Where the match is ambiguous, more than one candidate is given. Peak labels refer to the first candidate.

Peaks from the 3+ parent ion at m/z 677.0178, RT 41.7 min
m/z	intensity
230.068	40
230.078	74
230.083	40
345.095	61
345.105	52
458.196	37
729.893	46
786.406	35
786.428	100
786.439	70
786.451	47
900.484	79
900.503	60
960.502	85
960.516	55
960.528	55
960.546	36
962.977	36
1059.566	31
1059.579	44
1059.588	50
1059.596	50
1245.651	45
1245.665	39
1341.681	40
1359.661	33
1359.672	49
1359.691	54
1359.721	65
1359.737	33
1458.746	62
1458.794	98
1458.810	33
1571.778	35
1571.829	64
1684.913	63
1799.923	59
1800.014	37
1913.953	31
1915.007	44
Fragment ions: y8 at 960.516 | y9 +V at 1059.579 | y10 +W at 1245.665 | y11 +N at 1359.691 | y12 +V at 1458.746 | y12(2+) at 729.893 | y13 +I at 1571.829 | y13(2+) at 786.428 | y14 +I at 1684.913 | y15 +D at 1799.923 | y15(2+) at 900.484 | y16 +D at 1915.007 | b2 +ND at 230.078 | b3 +D at 345.105 | b4 +I at 458.196 | y11-H2O at 1341.681
Likeliest peptide: NDDIIVNWVNETLREAK (prob. 0.99)
PTMs: none
Theoretical neutral mass: 2028.0276 Da
Intensity explained: 44%
Cleavages seen: 9 of 16
Protein: Plastin-2 (LCP1, P13796)
Precursor neutral mass: 2028.032 Da

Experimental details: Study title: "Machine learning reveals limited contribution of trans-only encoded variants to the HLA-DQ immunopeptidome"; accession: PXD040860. The sample material stems from Homo sapiens. Recorded for this sample: run type: fraction series; strain: IHW09013; material: HLA-homozygous B lymphoblastoid cells; medium: RPMI with 15% fetal bovine serum and sodium pyruvate; extract: HLA-DQ-bound peptides (SPVL3 antibody affinity eluate); fraction: RP-HPLC fraction 27. No protease was added before measurement. Data acquired on TripleTOF 5600.